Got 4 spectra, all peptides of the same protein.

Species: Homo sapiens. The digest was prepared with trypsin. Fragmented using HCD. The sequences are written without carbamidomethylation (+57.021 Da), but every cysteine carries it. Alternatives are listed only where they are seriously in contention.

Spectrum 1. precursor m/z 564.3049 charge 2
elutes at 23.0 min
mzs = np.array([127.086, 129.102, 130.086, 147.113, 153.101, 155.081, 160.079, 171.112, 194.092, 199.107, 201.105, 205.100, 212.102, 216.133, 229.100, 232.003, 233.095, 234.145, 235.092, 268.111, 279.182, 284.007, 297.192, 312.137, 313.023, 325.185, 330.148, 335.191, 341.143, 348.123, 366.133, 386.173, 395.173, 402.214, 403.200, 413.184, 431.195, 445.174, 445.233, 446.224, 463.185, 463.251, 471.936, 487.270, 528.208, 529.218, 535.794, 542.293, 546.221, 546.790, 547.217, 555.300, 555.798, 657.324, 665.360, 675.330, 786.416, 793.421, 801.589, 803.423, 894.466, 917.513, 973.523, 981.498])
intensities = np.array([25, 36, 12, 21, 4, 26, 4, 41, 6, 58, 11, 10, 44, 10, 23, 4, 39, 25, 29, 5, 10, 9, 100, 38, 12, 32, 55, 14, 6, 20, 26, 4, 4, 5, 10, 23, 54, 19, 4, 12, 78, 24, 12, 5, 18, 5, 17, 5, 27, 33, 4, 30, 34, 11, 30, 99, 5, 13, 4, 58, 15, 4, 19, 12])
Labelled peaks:
147.11,y1 +K
234.15,y2 +S
335.19,y3 +T
463.25,y4 +Q
675.33,y6 +PN[Deamidated]
803.42,y7 +K
402.21,y7++
973.52,y9 +GI
487.27,y9++
535.79,y10++ +P
155.08,b2 +GP
212.10,b3 +G
325.19,b4 +I
665.36,b7 +KPN[Deamidated]
793.42,b8 +Q
894.47,b9 +T
981.50,b10 +S
129.10,y1-H2O
130.09,y1-NH3
216.13,y2-H2O
446.22,y4-NH3
657.32,y6-H2O
194.09,b3-H2O
127.09,a2
297.19,a4
555.30,parent-H2O++
171.11,int. GI
341.14,int. PN[Deamidated]Q
555.80,parent-H2O++ M+1
Candidate: GPGIKPN[Deamidated]QTSK [near certain, 99%]

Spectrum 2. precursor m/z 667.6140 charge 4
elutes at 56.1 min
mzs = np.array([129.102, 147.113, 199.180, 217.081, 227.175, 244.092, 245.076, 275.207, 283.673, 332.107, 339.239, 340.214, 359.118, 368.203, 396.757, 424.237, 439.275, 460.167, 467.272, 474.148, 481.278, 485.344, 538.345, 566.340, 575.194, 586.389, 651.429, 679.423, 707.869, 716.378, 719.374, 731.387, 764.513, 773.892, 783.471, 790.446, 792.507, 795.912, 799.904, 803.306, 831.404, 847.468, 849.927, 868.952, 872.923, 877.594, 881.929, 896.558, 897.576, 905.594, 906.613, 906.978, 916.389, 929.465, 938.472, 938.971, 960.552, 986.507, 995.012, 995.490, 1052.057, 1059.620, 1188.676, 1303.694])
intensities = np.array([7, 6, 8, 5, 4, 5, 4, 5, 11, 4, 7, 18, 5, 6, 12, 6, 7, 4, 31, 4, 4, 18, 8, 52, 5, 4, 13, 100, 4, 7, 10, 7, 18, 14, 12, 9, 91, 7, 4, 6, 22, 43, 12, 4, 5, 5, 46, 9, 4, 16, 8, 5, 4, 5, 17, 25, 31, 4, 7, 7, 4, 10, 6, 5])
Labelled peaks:
147.11,y1 +K
275.21,y2 +K
485.34,y4 +PL
586.39,y5 +T
790.45,y7 +GM[Oxidation]
847.47,y8 +G
424.24,y8++
960.55,y9 +L
1059.62,y10 +V
1303.69,y12 +DE
716.38,y13++ +Q
773.89,y14++ +D
831.40,y15++ +D
881.93,y16++ +T
938.47,y17++ +L
995.01,y18++ +L
368.20,b3 +RPN
467.27,b4 +V
566.34,b5 +V
283.67,b5++
679.42,b6 +L
340.21,b6++
792.51,b7 +L
396.76,b7++
905.59,b8 +L
129.10,y1-H2O
783.47,y8-CH4SO
896.56,y9-CH4SO
707.87,y13-NH3++
849.93,y16-CH4SO++
872.92,y16-H2O++
929.47,y17-H2O++
986.51,y18-NH3++
731.39,b13-H2O++
795.91,b14-H2O++
439.28,a4
538.35,a5
651.43,a6
764.51,a7
877.59,a8
199.18,int. LL-CO
217.08,int. TD
227.18,int. LL
244.09,int. DQ
245.08,int. DE
332.11,int. TDD
339.24,int. PLK
359.12,int. DDQ
460.17,int. TDDQ
474.15,int. DDQD
938.97,y17++ M+1
Candidate: RPNVVLLLTDDQDEVLGGM[Oxidation]TPLKK [near certain, 99%]

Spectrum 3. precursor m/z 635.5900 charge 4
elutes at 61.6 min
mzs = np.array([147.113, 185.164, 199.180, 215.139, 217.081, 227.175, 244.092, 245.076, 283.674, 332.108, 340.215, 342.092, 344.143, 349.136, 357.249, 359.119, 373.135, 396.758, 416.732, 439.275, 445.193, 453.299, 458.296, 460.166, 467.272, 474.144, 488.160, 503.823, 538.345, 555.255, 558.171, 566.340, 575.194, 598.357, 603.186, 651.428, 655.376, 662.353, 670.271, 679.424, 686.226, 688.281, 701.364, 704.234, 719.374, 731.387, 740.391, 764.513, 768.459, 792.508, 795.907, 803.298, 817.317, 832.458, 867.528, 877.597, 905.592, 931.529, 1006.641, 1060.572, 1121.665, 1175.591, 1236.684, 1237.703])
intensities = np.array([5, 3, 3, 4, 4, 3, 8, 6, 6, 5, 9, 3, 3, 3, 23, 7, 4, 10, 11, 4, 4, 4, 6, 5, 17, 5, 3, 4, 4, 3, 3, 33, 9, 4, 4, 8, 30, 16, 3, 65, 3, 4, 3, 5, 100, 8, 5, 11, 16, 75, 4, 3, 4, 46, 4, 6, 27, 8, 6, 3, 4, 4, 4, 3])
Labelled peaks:
147.11,y1 +K
357.25,y3 +PL
458.30,y4 +T
662.35,y6 +GM[Oxidation]
719.37,y7 +G
832.46,y8 +L
416.73,y8++
931.53,y9 +V
1060.57,y10 +E
1175.59,y11 +D
467.27,b4
566.34,b5 +V
283.67,b5++
679.42,b6 +L
340.22,b6++
792.51,b7 +L
396.76,b7++
905.59,b8 +L
453.30,b8++
1006.64,b9 +T
503.82,b9++
1121.67,b10 +D
1236.68,b11 +D
740.39,b13++ +QD
598.36,y6-CH4SO
655.38,y7-CH4SO
701.36,y7-H2O
768.46,y8-CH4SO
867.53,y9-CH4SO
731.39,b13-H2O++
795.91,b14-H2O++
439.28,a4
538.35,a5
651.43,a6
764.51,a7
877.60,a8
199.18,int. LL-CO
215.14,int. LT
217.08,int. TD
227.18,int. LL
244.09,int. DQ
245.08,int. DE
332.11,int. TDD
344.14,int. DEV
359.12,int. DDQ
373.14,int. QDE
445.19,int. LTDD
460.17,int. TDDQ
474.14,int. DDQD
488.16,int. DQDE
Candidate: RPNVVLLLTDDQDEVLGGM[Oxidation]TPLK [near certain, 99%]

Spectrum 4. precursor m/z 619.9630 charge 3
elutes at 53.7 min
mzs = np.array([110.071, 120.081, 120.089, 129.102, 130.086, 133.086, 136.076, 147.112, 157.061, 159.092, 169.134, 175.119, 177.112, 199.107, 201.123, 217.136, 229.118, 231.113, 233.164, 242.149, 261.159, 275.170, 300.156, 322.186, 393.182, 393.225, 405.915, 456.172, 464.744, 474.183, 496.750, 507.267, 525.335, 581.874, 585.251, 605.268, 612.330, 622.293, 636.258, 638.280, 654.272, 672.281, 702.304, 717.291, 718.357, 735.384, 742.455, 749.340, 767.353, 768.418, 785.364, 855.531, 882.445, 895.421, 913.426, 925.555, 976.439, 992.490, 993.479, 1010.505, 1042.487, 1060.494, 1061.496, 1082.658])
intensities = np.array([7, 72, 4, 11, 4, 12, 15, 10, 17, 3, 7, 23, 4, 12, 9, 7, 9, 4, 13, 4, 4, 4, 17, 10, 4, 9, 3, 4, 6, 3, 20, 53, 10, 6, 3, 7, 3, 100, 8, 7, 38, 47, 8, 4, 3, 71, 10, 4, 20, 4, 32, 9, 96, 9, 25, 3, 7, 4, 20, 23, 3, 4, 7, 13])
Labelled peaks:
175.12,y1 +R
322.19,y2 +F
393.23,y3 +A
507.27,y4 +N
622.29,y5 +D
735.38,y6 +L
882.45,y7 +F
1010.51,y8 +Q
199.11,b2 +TP
976.44,b9
605.27,y5-NH3
718.36,y6-NH3
992.49,y8-H2O
993.48,y8-NH3
496.75,y8-H2O++
717.29,b7-H2O
201.12,int. SI
229.12,int. LD
233.16,int. FL-CO
242.15,int. IQ
261.16,int. FL
120.08,imm F
Candidate: TPM[Oxidation]TNSSIQFLDNAFR [near certain, 99%]

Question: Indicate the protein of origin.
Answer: N-acetylglucosamine-6-sulfatase (GNS, P15586).

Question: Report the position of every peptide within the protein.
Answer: RPNVVLLLTDDQDEVLGGMTPLK (46-68), RPNVVLLLTDDQDEVLGGMTPLKK (46-69), TPMTNSSIQFLDNAFR (275-290), GPGIKPNQTSK (356-366).

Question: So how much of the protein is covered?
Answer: 51 of 552 residues covered (9%).